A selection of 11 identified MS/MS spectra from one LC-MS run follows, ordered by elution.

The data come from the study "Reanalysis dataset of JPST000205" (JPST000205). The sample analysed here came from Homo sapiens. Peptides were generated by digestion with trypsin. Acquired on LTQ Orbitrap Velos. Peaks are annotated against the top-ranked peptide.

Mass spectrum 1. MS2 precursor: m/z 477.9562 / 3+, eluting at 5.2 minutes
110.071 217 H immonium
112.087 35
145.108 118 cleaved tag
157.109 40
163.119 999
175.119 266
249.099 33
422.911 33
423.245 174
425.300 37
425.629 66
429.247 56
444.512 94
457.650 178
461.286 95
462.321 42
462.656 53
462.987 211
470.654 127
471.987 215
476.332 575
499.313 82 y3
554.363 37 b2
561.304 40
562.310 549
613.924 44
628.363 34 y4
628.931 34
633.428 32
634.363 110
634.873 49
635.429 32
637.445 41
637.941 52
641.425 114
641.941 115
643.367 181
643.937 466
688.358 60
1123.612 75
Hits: {"(+144.10)-K(+144.10)HIHEHAK(+144.10)": "highly likely, 90%"}
Error: -0.3 ppm
Explained intensity: 8%
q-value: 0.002
Organism: Homo sapiens
Measured neutral mass: 1430.847 Da

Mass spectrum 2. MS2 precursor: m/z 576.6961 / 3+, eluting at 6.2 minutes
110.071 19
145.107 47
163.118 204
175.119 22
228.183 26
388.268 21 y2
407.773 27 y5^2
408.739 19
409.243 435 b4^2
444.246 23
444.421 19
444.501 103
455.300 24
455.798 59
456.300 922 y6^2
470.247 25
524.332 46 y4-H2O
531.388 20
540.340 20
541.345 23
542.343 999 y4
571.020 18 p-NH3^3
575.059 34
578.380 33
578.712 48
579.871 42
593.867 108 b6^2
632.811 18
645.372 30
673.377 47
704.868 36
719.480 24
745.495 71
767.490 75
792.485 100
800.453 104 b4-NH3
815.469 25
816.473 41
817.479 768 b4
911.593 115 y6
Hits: {"(+144.10)-K(+144.10)REDPK(+144.10)PGPK(+144.10)": "highly likely, 90%"}
Error: +7.1 ppm
Explained intensity: 74%
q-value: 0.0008
Organism: Homo sapiens
Measured neutral mass: 1727.066 Da

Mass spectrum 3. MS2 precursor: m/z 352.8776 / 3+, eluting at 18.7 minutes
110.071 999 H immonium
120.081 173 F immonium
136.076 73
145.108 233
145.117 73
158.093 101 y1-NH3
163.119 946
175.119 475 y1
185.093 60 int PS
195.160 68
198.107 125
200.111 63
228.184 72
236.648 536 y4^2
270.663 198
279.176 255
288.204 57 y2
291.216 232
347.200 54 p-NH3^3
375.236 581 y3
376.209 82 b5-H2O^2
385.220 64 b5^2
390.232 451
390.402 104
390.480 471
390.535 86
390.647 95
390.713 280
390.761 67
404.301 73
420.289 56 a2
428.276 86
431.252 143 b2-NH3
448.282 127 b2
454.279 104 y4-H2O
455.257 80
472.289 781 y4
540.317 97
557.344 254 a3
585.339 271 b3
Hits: {"(+144.10)-RFHPSLR": "almost certain, 98%"}
Error: -0.1 ppm
Explained intensity: 54%
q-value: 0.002
Organism: Homo sapiens
Measured neutral mass: 1055.611 Da

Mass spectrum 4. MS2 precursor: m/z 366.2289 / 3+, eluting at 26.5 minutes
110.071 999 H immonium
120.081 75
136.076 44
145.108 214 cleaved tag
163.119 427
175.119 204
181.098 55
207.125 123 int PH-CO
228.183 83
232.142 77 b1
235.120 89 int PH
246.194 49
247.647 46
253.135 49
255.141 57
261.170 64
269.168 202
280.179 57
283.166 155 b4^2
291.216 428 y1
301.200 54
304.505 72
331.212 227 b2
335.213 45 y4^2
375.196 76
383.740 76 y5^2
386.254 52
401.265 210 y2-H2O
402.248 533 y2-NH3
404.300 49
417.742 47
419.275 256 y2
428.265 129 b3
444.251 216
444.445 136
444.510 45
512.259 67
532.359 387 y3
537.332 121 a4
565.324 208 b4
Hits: {"(+144.10)-SVPHLQK(+144.10)": "almost certain, 99%"}
Error: +0.4 ppm
Explained intensity: 66%
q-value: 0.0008
Measured neutral mass: 1095.665 Da

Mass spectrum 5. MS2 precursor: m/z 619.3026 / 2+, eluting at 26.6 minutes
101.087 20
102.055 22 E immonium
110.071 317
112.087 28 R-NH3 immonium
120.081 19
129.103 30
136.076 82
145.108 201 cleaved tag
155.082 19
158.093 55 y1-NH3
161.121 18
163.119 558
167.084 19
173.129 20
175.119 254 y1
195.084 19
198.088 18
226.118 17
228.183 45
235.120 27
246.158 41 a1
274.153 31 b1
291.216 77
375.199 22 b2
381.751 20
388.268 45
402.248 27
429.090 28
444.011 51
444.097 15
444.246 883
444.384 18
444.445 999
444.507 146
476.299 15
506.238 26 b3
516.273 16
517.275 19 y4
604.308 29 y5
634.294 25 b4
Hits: {"(+144.10)-ETMQSLNDR": "highly likely, 90%"}
Error: +1.3 ppm
Explained intensity: 17%
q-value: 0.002
Measured neutral mass: 1236.591 Da

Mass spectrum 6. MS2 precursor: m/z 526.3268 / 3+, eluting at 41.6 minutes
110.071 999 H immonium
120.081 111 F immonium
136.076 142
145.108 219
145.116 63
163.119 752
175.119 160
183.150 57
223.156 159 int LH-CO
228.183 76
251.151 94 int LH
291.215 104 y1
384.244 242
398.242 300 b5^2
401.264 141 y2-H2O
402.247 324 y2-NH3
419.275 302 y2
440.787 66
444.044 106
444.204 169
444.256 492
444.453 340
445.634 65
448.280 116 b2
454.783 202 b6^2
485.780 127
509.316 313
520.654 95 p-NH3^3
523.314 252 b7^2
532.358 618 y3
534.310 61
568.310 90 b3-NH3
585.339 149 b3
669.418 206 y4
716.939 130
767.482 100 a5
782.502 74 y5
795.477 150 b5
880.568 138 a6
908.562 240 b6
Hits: {"(+144.10)-FRHPLLHIQK(+144.10)": "almost certain, 99%"}
Error: -1.2 ppm
Explained intensity: 58%
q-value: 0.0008
Organism: Homo sapiens
Measured neutral mass: 1575.959 Da

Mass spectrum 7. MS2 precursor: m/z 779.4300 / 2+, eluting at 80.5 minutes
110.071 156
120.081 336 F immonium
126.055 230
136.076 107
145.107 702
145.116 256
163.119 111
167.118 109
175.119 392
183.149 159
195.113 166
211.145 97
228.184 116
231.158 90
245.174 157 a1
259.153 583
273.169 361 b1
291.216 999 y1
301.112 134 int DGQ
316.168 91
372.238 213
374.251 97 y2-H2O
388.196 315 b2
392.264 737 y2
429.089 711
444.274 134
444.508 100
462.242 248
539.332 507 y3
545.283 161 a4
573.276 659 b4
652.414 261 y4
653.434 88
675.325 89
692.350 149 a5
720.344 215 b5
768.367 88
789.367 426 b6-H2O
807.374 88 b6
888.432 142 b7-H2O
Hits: {"(+144.10)-QDGQFSVLFTK(+144.10)": "almost certain, 99%"}
Error: +0.8 ppm
Explained intensity: 53%
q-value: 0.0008
Organism: Bos taurus
Measured neutral mass: 1556.845 Da

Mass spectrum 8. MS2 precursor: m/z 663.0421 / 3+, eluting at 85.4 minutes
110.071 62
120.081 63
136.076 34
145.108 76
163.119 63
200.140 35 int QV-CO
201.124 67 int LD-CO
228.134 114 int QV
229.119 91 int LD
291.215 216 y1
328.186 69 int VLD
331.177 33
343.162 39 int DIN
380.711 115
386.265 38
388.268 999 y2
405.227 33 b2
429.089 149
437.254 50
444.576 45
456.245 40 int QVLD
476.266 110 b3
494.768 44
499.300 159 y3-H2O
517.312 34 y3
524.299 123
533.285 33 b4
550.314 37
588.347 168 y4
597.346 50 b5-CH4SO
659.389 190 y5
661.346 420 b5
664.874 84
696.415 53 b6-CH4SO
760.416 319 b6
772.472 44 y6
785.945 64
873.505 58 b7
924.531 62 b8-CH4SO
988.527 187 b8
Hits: {"(+144.10)-M(+15.99)IAGQVLDINLAAEPK(+144.10)": "almost certain, 99%"}
Error: -0.9 ppm
Explained intensity: 77%
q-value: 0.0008
Organism: Homo sapiens
Measured neutral mass: 1986.104 Da

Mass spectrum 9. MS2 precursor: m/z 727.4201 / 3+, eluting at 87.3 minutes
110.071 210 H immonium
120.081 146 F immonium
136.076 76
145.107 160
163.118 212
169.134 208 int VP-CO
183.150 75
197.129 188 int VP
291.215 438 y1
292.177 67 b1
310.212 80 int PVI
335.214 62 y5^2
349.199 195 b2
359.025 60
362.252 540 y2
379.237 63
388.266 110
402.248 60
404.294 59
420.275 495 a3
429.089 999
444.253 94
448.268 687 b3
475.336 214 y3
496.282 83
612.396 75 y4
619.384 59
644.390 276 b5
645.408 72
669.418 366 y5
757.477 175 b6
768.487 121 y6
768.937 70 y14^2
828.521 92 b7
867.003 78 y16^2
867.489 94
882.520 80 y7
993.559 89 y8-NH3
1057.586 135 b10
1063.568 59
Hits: {"(+144.10)-FGVPVIADGGIQNVGHIAK(+144.10)": "almost certain, 99%"}
Error: +1.3 ppm
Explained intensity: 69%
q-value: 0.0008
Organism: Homo sapiens
Measured neutral mass: 2179.238 Da

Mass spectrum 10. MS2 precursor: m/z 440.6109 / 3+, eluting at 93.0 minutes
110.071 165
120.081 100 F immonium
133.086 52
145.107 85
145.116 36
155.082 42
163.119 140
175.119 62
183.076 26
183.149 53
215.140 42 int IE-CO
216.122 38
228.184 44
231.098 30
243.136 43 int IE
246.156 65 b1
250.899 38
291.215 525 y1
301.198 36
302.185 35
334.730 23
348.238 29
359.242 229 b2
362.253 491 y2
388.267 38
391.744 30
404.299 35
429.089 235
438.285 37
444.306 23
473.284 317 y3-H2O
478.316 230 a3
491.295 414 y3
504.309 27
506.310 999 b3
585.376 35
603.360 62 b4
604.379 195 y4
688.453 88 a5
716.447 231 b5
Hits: {"(+144.10)-TLFPLIEAK(+144.10)": "almost certain, 99%"}
Error: +0.3 ppm
Explained intensity: 74%
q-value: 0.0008
Organism: Homo sapiens
Measured neutral mass: 1318.811 Da

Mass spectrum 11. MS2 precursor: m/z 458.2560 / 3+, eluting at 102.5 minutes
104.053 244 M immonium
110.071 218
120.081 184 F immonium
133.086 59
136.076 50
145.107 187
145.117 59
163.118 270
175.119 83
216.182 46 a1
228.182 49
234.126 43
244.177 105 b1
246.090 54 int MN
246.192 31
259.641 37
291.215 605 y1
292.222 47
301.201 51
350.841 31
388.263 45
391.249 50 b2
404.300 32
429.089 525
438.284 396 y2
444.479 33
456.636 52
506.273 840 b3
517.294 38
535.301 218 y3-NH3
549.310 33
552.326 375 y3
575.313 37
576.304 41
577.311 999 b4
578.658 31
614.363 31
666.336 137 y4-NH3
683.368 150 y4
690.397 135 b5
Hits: {"(+144.10)-VFDAIMNFK(+144.10)": "almost certain, 99%"}
Error: -0.2 ppm
Explained intensity: 68%
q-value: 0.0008
Organism: Homo sapiens
Measured neutral mass: 1371.746 Da